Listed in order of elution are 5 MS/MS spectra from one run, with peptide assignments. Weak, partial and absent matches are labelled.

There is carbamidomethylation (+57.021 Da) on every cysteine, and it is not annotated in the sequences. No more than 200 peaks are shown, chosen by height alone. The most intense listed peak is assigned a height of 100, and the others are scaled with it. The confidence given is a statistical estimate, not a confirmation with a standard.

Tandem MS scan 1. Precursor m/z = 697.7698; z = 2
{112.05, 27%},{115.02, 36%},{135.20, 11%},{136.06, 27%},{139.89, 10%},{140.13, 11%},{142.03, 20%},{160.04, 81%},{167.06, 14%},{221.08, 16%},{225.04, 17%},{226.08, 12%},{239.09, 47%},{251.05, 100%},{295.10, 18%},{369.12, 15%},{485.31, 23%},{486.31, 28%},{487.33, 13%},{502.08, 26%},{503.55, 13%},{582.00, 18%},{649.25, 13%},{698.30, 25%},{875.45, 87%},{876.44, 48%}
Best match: unknown

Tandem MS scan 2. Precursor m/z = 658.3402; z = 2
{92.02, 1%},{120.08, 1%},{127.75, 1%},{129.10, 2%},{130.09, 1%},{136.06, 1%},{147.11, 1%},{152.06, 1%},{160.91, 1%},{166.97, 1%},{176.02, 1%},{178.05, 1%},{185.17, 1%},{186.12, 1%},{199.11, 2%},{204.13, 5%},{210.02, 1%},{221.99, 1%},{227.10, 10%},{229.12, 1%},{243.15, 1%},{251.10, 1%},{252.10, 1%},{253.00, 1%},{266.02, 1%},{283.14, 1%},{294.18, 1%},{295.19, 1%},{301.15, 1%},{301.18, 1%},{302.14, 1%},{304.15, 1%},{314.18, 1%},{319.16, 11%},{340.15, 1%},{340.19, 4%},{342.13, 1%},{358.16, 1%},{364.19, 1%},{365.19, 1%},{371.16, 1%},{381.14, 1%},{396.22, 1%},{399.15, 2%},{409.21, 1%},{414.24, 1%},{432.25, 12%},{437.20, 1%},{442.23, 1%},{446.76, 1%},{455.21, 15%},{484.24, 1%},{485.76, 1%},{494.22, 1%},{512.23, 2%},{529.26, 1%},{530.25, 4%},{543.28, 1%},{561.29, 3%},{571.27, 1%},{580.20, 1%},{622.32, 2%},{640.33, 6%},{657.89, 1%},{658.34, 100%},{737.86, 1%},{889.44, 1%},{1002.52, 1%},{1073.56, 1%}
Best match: unknown

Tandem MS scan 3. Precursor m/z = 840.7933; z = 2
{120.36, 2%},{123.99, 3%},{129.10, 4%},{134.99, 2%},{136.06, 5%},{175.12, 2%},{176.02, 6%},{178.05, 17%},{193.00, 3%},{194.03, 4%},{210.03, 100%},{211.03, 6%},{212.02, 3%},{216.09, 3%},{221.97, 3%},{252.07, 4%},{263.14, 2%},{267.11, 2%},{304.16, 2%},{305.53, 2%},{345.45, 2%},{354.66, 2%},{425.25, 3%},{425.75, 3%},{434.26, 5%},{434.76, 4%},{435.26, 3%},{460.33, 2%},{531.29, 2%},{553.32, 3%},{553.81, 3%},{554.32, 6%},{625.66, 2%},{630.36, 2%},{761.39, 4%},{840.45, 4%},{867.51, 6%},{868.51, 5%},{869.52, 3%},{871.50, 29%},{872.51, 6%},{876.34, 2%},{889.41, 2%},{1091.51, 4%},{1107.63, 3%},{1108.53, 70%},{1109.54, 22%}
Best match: no peptide assigned

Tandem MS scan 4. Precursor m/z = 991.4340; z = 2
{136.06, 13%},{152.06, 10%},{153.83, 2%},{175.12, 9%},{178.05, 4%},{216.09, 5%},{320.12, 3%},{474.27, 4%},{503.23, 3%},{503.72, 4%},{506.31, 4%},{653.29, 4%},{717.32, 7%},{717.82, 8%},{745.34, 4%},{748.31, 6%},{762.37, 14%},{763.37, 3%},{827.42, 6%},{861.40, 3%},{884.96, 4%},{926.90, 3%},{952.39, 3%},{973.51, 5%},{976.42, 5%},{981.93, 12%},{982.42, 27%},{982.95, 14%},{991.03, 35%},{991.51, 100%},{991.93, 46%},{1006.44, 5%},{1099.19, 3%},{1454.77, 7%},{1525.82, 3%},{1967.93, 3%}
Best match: not identified

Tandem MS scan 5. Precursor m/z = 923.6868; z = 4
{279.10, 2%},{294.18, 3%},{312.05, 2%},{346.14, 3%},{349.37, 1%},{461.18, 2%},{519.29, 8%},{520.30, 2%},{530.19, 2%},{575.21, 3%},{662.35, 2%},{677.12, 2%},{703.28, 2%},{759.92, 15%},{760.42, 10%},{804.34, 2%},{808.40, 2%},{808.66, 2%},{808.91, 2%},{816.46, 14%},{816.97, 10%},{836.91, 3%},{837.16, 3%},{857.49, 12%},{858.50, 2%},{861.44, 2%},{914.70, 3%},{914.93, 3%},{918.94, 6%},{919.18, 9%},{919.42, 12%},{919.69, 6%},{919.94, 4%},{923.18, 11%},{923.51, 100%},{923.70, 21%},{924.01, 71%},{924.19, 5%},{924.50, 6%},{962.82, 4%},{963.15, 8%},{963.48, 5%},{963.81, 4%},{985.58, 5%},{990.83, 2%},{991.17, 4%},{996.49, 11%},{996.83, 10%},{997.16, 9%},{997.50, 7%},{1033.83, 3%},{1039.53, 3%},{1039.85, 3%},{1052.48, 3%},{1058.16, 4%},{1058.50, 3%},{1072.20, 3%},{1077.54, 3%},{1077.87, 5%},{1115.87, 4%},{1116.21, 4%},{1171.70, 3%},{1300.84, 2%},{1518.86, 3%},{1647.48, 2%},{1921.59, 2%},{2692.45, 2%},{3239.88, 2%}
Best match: unidentified

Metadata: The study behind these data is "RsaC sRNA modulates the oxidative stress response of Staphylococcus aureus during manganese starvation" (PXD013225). The sample was taken from Staphylococcus aureus. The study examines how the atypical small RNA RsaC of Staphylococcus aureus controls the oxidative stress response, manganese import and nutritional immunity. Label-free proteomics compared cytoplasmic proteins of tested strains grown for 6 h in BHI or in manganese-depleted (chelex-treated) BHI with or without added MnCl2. The sample: material: cytoplasmic proteins; method: label-free nanoLC-MS/MS. Protease used: trypsin.